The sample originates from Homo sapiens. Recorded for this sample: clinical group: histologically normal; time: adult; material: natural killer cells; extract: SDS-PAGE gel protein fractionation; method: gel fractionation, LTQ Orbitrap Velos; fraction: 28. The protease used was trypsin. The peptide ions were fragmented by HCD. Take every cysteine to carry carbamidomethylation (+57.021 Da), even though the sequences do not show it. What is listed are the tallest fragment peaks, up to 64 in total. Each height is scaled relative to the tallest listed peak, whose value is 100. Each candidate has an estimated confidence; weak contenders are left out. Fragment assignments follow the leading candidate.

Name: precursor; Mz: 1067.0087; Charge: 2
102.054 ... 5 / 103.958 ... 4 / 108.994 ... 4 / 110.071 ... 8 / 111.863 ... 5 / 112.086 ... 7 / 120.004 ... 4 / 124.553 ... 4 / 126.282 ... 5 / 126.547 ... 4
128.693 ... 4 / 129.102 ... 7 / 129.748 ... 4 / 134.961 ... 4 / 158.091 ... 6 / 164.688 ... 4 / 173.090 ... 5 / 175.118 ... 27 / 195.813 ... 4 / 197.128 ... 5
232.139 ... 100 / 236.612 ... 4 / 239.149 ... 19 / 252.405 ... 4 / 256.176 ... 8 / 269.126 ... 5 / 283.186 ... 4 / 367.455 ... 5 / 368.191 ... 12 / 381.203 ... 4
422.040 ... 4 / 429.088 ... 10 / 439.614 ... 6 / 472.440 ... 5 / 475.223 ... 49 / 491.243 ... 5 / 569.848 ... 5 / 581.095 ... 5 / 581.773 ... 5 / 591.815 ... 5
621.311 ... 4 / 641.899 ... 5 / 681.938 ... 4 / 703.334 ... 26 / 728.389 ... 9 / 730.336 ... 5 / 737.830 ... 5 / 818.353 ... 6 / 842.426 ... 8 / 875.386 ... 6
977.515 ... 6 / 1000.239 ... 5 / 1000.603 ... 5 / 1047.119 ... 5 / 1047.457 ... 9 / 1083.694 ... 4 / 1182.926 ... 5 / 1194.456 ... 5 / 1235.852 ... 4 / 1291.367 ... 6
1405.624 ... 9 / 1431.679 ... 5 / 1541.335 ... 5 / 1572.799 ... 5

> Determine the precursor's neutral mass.
It comes to 2132.003 Da, via (m/z − 1.00728) × 2.

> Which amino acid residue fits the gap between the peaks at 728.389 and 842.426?
The gap equals 114.037 and corresponds to asparagine (N), which has a residue mass of 114.043.

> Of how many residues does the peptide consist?
It contains 19 residues.

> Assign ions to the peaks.
175.118 y1, 232.139 y2, 475.223 y4, 703.334 y6, 818.353 y7, 875.386 y8, 1047.457 y10, 1405.624 y13, 256.176 b2, 728.389 b6, 842.426 b7, 158.091 y1-NH3, 239.149 b2-NH3, 368.191 b3-NH3, 621.311 b11-NH3^2, 173.090 int(AT), 102.054 imm E, 112.086 imm R-NH3

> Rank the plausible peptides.
VREITENLMATGDLDQDGR
Reliability: firm, 99%

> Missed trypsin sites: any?
The sequence shows 1: after R2.

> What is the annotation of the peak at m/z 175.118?
The ion y1 gives the peak at m/z 175.118; it corresponds to the last residue (R), charge 1+.

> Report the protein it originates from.
Plastin-2 (LCP1, P13796), residues 50 to 68.

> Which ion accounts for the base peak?
The peak at m/z 232.139 is assigned to y2, which represents the last 2 residues (GR), charge 1+.